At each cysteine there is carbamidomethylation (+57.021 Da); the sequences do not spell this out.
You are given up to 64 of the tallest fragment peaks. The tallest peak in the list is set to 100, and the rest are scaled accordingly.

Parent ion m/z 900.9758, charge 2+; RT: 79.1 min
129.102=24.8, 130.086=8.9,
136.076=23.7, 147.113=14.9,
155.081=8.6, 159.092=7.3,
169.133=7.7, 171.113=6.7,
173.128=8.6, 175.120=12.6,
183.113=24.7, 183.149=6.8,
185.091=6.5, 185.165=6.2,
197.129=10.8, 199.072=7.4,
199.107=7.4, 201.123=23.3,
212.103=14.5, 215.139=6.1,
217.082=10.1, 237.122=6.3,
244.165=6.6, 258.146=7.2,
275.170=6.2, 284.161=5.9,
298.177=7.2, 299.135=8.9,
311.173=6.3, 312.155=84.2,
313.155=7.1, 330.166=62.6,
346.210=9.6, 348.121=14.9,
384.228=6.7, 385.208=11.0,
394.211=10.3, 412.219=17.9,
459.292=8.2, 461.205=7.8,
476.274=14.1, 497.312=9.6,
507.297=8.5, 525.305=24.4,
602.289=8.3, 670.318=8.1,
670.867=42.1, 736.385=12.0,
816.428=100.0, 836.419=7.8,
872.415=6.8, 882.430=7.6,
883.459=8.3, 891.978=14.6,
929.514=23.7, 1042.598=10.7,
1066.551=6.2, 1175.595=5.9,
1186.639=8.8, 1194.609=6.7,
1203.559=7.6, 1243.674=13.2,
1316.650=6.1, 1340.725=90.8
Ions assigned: 147.113 y1 +K, 275.170 y2 +Q, 346.210 y3 +A, 459.292 y4 +L, 816.428 y7 +PME, 929.514 y8 +L, 1042.598 y9 +L, 1243.674 y12 +GGS, 1340.725 y13 +P, 670.867 y13++, 736.385 y14++ +M, 201.123 b2 +IS, 330.166 b3 +E, 461.205 b4 +M, 872.415 b9, 129.102 y1-H2O, 130.086 y1-NH3, 258.146 y2-NH3, 183.113 b2-H2O, 312.155 b3-H2O, 173.128 a2, 155.081 int PG, 199.072 int SE-H2O, 212.103 int PGG, 217.082 int SE, 299.135 int PGGS, 348.121 int SEM, 412.219 int PGGSL, 525.305 int PGGSLL, 670.318 int PMELAQ
Suggested sequence: ISEMPGGSLLPMELAQK (90%)
Modifications: none
Molecular formula: C78H133N19O25S2
Theoretical neutral mass: 1799.9161 Da
Share of listed intensity explained: 71%
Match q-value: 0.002

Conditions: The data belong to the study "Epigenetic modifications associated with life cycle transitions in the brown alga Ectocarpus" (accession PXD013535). Sample: Ectocarpus siliculosus. Sample details: strain: Ec32; material: histones from isolated nuclei; extract: acid-extracted histones, SDS-PAGE gel band, protease digest. Proteins were subjected to digestion with trypsin. The peptide ions were fragmented by HCD; the mass spectrometer was Q Exactive HF-X.